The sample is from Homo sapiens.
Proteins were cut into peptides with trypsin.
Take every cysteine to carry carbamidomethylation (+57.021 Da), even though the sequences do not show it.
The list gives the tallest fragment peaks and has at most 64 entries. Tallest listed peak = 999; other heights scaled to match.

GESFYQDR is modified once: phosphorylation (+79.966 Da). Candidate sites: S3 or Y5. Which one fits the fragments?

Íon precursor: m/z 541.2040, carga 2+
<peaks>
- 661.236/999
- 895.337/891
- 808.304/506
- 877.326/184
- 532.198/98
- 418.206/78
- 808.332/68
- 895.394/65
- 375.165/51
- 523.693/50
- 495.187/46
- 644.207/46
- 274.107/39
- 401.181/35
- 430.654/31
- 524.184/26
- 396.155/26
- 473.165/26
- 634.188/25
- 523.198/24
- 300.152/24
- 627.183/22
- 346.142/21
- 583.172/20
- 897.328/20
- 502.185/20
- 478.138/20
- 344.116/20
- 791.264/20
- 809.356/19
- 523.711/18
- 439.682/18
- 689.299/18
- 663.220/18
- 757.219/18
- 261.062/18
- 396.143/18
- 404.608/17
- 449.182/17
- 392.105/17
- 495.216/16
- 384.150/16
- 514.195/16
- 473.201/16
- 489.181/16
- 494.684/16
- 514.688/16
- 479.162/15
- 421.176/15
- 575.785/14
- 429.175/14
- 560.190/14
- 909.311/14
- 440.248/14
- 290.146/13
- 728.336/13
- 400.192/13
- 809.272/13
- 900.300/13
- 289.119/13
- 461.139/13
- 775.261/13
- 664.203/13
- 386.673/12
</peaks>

There is a fit between b3 at 274.107, y4 at 661.236 and y5 at 808.304 and Y5, and none between b3 at 274.107, y4 at 661.236 and y5 at 808.304 and S3. site: Y5 | peptide: GESFY(+79.97)QDR.

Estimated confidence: very strong, 99%
Peak identities: y2 (290.146) | y3 (418.206) | y4 (661.236) | y5 (808.304) | y6 (895.337) | b3 (274.107) | b4 (421.176) | b5 (664.203) | y3-H2O (400.192) | y3-NH3 (401.181) | y4-NH3 (644.207) | y5-NH3++ (396.143) | y6-H2O (877.326) | parent-H2O++ (532.198) | internal-SFY(+79.97) (478.138) | internal-FY(+79.97)QD (634.188)